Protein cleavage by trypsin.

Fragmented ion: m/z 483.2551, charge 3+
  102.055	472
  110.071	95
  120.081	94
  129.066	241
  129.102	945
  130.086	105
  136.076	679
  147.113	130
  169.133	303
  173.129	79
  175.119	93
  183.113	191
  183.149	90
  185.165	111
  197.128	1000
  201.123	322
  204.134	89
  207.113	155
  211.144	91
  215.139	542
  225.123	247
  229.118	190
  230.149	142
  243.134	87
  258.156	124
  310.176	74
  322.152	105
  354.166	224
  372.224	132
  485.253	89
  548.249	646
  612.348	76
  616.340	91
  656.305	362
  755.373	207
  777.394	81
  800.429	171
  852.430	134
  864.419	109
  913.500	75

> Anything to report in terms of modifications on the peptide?
Yes. What should be reported: oxidation on M11.

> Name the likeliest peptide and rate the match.
EIEVLSTKPEM[+15.9949]R
Posterior probability: 0.99

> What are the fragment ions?
175.12 -> y(1), 322.15 -> y(2), 548.25 -> y(4), 777.39 -> y(6), 864.42 -> y(7), 243.13 -> b(2), 258.16 -> y(2)-CH4SO, 612.35 -> y(5)-CH4SO, 800.43 -> y(7)-CH4SO, 225.12 -> b(2)-H2O, 354.17 -> b(3)-H2O, 102.06 -> a(1), 215.14 -> a(2)

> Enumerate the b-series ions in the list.
b2.

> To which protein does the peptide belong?
Large ribosomal subunit protein bL31 (rpmE, P66185, Helicobacter pylori), residues 22 to 33.

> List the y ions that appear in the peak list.
y1, y2, y4, y6 and y7.

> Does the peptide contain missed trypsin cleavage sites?
Count: 0.